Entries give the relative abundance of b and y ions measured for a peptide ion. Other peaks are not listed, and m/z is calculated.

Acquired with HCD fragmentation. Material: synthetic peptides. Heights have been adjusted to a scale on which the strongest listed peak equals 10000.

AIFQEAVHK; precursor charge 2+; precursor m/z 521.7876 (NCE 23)
429.727 [10000] [y7 2+]
858.447 [7998] [y7]
185.128 [2700] [b2]
711.378 [2500] [y6]
583.320 [2000] [y5]
486.269 [1300] [y8 2+]
147.113 [1000] [y1]
284.172 [900] [y2]
454.277 [900] [y4]
896.462 [800] [b8]
332.197 [700] [b3]
383.240 [300] [y3]
589.298 [300] [b5]
660.335 [300] [b6]
759.404 [300] [b7]
356.193 [200] [y6 2+]
460.255 [200] [b4]

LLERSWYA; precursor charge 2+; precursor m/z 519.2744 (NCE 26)
785.430 [10000] [b6]
811.373 [8999] [y6]
253.118 [3601] [y2]
924.457 [3101] [y7]
948.494 [2500] [b7]
227.175 [2100] [b2]
393.219 [1100] [b6 2+]
682.331 [900] [y5]
599.351 [700] [b5]
474.751 [600] [b7 2+]
512.319 [500] [b4]
462.732 [100] [y7 2+]

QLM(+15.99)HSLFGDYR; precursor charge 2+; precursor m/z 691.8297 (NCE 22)
338.182 [10000] [y2]
1045.477 [3704] [b9]
571.258 [1482] [y9 2+]
857.415 [1482] [y7]
994.474 [1482] [y8]
657.299 [1111] [y5]
389.185 [741] [b3]
510.231 [741] [y4]
770.383 [741] [y6]
1141.510 [741] [y9]
242.150 [370] [b2]
627.800 [370] [y10 2+]

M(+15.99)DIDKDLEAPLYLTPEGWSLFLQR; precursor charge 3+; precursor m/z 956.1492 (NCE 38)
1232.642 [10000] [y10]
1006.547 [4700] [y8]
1047.466 [3999] [b9]
175.119 [2900] [y1]
763.446 [2900] [y6]
376.154 [2400] [b3]
263.070 [2100] [b2]
1333.690 [2000] [y11]
563.330 [1899] [y4]
1135.589 [1801] [y9]
949.525 [1500] [y7]
734.303 [1300] [b6]
303.178 [1200] [y2]
416.262 [1200] [y3]
491.181 [1200] [b4]
524.237 [1100] [b9 2+]
572.763 [1100] [b10 2+]
976.429 [1100] [b8]
676.414 [1000] [y5]
847.387 [900] [b7]
488.718 [700] [b8 2+]
1257.603 [600] [b11]
1446.774 [400] [y12]
310.141 [300] [b5 2+]